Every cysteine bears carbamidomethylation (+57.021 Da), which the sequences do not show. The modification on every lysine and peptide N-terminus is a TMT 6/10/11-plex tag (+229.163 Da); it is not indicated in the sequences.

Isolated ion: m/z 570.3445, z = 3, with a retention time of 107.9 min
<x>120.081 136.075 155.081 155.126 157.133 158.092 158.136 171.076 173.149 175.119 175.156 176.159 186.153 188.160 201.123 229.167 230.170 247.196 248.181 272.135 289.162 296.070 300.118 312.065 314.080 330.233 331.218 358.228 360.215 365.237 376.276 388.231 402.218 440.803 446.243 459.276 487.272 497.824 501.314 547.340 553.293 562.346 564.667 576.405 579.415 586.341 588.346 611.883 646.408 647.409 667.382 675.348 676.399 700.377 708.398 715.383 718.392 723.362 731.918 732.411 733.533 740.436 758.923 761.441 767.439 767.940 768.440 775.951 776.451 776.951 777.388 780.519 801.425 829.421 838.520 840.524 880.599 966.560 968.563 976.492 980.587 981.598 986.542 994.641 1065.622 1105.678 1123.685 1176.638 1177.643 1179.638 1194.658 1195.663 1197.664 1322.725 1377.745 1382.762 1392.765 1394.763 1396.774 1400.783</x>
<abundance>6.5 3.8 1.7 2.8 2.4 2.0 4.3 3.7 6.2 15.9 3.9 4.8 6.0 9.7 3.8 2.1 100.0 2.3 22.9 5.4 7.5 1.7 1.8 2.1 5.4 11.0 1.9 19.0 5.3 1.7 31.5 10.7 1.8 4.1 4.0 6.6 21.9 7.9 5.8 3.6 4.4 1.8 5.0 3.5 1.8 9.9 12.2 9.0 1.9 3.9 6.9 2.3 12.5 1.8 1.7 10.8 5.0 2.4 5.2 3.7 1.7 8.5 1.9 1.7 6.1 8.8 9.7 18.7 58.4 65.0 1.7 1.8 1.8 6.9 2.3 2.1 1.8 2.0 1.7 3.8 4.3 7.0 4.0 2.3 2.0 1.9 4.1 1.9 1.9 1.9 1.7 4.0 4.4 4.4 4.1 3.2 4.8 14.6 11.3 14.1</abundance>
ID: QEVENFKK 0.99
Modifications: only the fixed ones; Monoisotopic mass: 1708.0128 Da; Backbone bonds with an ion: 7 of 7; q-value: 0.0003; Measured neutral mass: 1708.012 Da
Peak identities: 230.170 -> tag ion, 376.276 -> y1, 487.272 -> b2, 358.228 -> b1, 676.399 -> y7^2, 330.233 -> a1, 715.383 -> b4, 586.341 -> b3, 611.883 -> y6^2, 497.824 -> y4^2, 829.421 -> b5, 667.382 -> b7^2, 459.276 -> a2, 120.081 -> imm F, 564.667 -> prec-NH3^3, 440.803 -> y3^2, 1123.685 -> y5, 976.492 -> b6, 994.641 -> y4, 1105.678 -> y5-H2O, 880.599 -> y3, 801.425 -> a5, 562.346 -> y5^2, 733.533 -> y2

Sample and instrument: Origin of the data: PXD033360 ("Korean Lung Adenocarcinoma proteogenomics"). Species: Homo sapiens. Conditions of this sample: material: lung tissue; clinical group: never-smoker lung adenocarcinoma without EGFR or ALK alteration; extract: tryptic peptides, high-pH reversed-phase fraction, global proteome; fraction: 20. Digestion: trypsin. Fragmentation by HCD; spectra measured on Q Exactive.